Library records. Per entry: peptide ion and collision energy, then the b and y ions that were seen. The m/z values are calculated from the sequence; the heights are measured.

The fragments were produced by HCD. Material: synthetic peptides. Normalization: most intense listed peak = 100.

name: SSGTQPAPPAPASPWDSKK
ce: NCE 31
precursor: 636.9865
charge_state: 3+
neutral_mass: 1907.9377
ms2:
  - [147.113, 5, "y1"]
  - [175.071, 4, "b2"]
  - [275.208, 1, "y2"]
  - [362.240, 5, "y3"]
  - [380.703, 4, "y6^2"]
  - [424.219, 4, "y7^2"]
  - [477.267, 2, "y4"]
  - [508.264, 22, "y9^2"]
  - [592.309, 4, "y11^2"]
  - [629.289, 7, "b7"]
  - [640.835, 100, "y12^2"]
  - [663.346, 2, "y5"]
  - [676.354, 2, "y13^2"]
  - [724.880, 6, "y14^2"]
  - [726.342, 3, "b8"]
  - [760.399, 11, "y6"]
  - [823.394, 1, "b9"]
  - [847.431, 8, "y7"]
  - [894.432, 5, "b10"]
  - [918.468, 4, "y8"]
  - [1015.521, 20, "y9"]
  - [1086.558, 2, "y10"]
  - [1183.611, 10, "y11"]
  - [1280.663, 12, "y12"]

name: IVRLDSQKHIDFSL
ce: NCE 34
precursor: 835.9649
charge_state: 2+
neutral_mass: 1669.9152
ms2:
  - [110.071, 47, "imm H"]
  - [219.134, 13, "y2"]
  - [369.261, 11, "b3"]
  - [470.782, 6, "b8^2"]
  - [539.312, 41, "b9^2"]
  - [595.854, 66, "b10^2"]
  - [597.372, 49, "b5"]
  - [653.367, 78, "b11^2"]
  - [684.404, 9, "b6"]
  - [726.902, 48, "b12^2"]
  - [731.372, 23, "y6"]
  - [770.418, 26, "b13^2"]
  - [779.423, 12, "y13^2"]
  - [812.462, 33, "b7"]
  - [940.557, 100, "b8"]
  - [1077.616, 17, "b9"]

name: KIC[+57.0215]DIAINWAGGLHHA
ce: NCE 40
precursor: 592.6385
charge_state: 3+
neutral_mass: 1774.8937
ms2:
  - [227.114, 100, "y2"]
  - [242.186, 8, "b2"]
  - [296.154, 11, "y6^2"]
  - [364.173, 56, "y3"]
  - [402.217, 11, "b3"]
  - [517.244, 36, "b4"]
  - [534.278, 16, "y5"]
  - [591.300, 89, "y6"]
  - [630.328, 35, "b5"]
  - [630.336, 35, "y12^2"]
  - [662.337, 53, "y7"]
  - [701.365, 76, "b6"]
  - [767.865, 29, "y14^2"]
  - [814.449, 30, "b7"]
  - [848.416, 13, "y8"]
  - [928.492, 25, "b8"]
  - [962.459, 9, "y9"]

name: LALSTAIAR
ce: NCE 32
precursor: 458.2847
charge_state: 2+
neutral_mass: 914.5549
ms2:
  - [175.119, 10, "y1"]
  - [185.128, 60, "b2"]
  - [215.642, 1, "y4^2"]
  - [246.156, 4, "y2"]
  - [298.213, 4, "b3"]
  - [309.682, 1, "y6^2"]
  - [359.240, 9, "y3"]
  - [366.224, 1, "y7^2"]
  - [385.245, 1, "b4"]
  - [430.277, 18, "y4"]
  - [486.292, 1, "b5"]
  - [531.325, 36, "y5"]
  - [557.329, 1, "b6"]
  - [618.357, 100, "y6"]
  - [731.441, 88, "y7"]
  - [802.478, 34, "y8"]